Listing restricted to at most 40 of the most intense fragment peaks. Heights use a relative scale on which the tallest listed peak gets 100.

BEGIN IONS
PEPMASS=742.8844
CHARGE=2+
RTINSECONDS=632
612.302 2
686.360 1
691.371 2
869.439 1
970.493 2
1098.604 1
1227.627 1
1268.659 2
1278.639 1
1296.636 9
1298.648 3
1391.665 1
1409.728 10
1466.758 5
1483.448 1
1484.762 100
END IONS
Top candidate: SVAEKTKEQASHLG [almost certain, 99%]
Molecular formula: C62H105N19O23
Calculated mass: 1483.7631 Da
Mass error: -5.9 ppm
Intensity explained: 93%
Cleavages seen: 8 of 13
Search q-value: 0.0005
Fragment matches:
mz,ion
612.302,y6+
869.439,y8+ +KE
970.493,y9+ +T
1098.604,y10+ +K
1227.627,y11+ +E
1298.648,y12+ +A
1296.636,b12+
1409.728,b13+ +L
1278.639,b12-H2O+
1268.659,a12+
1484.762,p+

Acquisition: Sampled organism(s): Rattus norvegicus. Fast-scan cyclic voltammetry at carbon microelectrodes was used to co-detect dopamine and met-enkephalin release in rat striatal slices under electrical stimulation of varying parameters. Peptides released from slices were captured on C18 microbeads and analysed by mass spectrometry to validate the enkephalin signals. Sample conditions: material: striatal slice releasate; extract: C18 microbead capture. No protease was used to prepare these peptides. Data were collected on timsTOF Pro 2.